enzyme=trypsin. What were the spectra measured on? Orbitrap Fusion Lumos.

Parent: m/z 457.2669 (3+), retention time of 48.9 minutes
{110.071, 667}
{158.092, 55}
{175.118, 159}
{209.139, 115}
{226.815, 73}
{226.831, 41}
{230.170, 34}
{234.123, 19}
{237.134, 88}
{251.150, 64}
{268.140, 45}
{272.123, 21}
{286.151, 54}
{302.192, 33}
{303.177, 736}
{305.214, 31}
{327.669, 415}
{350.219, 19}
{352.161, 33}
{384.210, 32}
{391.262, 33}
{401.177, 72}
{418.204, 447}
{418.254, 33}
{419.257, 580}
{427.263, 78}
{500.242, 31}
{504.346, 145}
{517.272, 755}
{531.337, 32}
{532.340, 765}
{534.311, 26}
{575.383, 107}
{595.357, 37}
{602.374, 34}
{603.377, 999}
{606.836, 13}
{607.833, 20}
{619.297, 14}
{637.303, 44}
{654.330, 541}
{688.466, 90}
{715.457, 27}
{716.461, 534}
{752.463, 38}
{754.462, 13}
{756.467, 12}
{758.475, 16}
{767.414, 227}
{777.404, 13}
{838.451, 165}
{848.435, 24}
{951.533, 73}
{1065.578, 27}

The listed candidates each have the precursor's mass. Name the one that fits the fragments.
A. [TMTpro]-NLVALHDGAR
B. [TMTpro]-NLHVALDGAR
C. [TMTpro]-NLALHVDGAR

Option: C; peptide: [TMTpro]-NLALHVDGAR.

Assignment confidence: high, 99%
Explained peaks: y1 (175.118); y3 (303.177); y4 (418.204); y5 (517.272); y6 (654.330); y6^2 (327.669); y7 (767.414); y7^2 (384.210); y8 (838.451); y9 (951.533); b1 (419.257); b2 (532.340); b3 (603.377); b4 (716.461); b5^2 (427.263); b7^2 (534.311); y1-NH3 (158.092); y3-NH3 (286.151); y4-NH3 (401.177); y5-NH3 (500.242); y6-NH3 (637.303); b5-H2O^2 (418.254); a1 (391.262); a2 (504.346); a3 (575.383); a4 (688.466); int. HV-CO (209.139); int. HV (237.134); int. LH (251.150); int. VDG (272.123); int. LHV (350.219); int. HVD (352.161); imm H (110.071); intact tag (305.214)